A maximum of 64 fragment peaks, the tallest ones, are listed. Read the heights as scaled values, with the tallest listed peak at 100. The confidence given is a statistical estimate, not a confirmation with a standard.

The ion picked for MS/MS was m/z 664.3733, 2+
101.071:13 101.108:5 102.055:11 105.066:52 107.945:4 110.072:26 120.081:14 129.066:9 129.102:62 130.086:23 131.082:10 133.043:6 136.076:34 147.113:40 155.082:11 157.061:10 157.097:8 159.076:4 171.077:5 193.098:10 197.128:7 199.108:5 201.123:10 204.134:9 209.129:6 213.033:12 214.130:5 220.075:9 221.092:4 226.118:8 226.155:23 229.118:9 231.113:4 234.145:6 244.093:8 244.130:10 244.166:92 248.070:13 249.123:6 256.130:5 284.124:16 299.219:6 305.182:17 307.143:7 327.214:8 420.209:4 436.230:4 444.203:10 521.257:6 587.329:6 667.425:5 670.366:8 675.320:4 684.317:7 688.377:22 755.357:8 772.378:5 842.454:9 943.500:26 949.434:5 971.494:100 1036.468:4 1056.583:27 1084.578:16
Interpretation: [Carbamidomethyl]-RIPYTPGEIPK
Confidence: moderate
Lower-ranked matches: n/a
Marked peaks:
- 101.108: K immonium
- 102.055: E immonium
- 129.102: y1-H2O
- 130.086: y1-NH3
- 136.076: Y immonium
- 147.113: y1
- 214.130: b1
- 226.155: y2-H2O
- 244.166: y2
- 256.130: internal-TPG
- 284.124: internal-PGE
- 299.219: a2
- 327.214: b2
- 587.329: b4
- 670.366: b5-H2O
- 688.377: b5
- 842.454: b7
- 943.500: a8
- 971.494: b8
- 1056.583: a9
- 1084.578: b9

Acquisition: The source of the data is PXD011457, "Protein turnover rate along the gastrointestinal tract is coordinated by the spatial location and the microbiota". The sample comes from Mus musculus. Digest: trypsin. Acquired with HCD fragmentation.